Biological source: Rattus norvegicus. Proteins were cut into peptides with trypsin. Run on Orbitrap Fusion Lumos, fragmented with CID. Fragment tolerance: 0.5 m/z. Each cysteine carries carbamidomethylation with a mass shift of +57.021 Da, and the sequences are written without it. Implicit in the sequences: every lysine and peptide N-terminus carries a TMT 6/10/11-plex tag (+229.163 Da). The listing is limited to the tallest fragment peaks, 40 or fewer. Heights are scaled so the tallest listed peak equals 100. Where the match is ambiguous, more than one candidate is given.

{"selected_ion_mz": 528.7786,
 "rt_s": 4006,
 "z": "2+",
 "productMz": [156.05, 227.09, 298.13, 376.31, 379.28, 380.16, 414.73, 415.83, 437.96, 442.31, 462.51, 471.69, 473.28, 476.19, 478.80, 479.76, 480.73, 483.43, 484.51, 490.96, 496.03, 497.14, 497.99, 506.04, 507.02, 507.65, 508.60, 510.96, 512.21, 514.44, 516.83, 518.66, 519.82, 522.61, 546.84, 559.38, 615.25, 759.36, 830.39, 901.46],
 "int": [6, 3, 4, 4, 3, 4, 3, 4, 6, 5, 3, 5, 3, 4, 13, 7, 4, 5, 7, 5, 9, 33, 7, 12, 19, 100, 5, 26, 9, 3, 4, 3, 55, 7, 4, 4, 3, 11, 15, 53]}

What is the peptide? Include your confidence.
TVEAEAAH
Estimated confidence: fairly high, 95%

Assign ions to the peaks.
156.05 = y1, 227.09 = y2, 298.13 = y3, 559.38 = b3, 759.36 = b5, 830.39 = b6, 901.46 = b7, 519.82 = precursor-H2O^2

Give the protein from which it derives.
Isocitrate dehydrogenase [NADP] cytoplasmic (Idh1, P41562), residues 302 to 309; it is shared, with other genes numbering 1.

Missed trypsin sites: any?
None present.

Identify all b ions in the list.
b3, b5, b6 and b7.

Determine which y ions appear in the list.
y1, y2 and y3.